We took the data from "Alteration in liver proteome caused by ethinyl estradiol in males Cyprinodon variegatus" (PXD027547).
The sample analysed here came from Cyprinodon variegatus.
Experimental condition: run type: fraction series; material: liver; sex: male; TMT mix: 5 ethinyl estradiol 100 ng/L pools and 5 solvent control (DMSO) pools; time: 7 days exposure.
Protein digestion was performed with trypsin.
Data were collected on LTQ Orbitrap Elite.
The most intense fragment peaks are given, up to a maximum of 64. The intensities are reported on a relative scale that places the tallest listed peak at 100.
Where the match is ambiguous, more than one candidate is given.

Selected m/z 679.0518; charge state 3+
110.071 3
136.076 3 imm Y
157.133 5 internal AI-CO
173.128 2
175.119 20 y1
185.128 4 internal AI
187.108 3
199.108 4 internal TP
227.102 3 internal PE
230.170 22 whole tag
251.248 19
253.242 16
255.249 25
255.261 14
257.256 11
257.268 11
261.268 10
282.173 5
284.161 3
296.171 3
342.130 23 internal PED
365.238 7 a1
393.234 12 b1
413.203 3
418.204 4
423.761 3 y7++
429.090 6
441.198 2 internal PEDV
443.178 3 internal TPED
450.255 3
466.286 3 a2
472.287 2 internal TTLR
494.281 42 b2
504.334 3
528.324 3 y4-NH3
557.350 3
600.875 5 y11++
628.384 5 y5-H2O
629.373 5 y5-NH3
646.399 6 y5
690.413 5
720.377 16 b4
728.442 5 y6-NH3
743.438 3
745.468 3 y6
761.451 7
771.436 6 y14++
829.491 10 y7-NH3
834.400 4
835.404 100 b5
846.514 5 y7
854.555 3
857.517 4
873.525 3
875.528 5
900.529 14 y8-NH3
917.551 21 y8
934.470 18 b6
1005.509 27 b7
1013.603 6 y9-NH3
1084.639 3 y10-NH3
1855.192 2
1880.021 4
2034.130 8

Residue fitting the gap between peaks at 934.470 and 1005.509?
With a residue mass of 71.037, alanine (A) matches the gap of 71.039.

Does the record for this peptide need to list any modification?
Yes. To report: a TMT 6/10/11-plex tag on the N-terminus.

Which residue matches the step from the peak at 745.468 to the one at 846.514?
With a residue mass of 101.048, threonine (T) matches the gap of 101.046.

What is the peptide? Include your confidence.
{"(tmt)-YTPEDVAIATVTTLRR": "near certain"}

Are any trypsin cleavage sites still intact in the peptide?
1 altogether: after R15.

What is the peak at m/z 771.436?
The peak at m/z 771.436 comes from y14++, that is, the last 14 residues (PEDVAIATVTTLRR), charge 2+.

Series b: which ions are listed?
b1, b2, b4, b5, b6 and b7.

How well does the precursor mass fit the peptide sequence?
Calculated m/z: 679.0510; error: +1.1 ppm.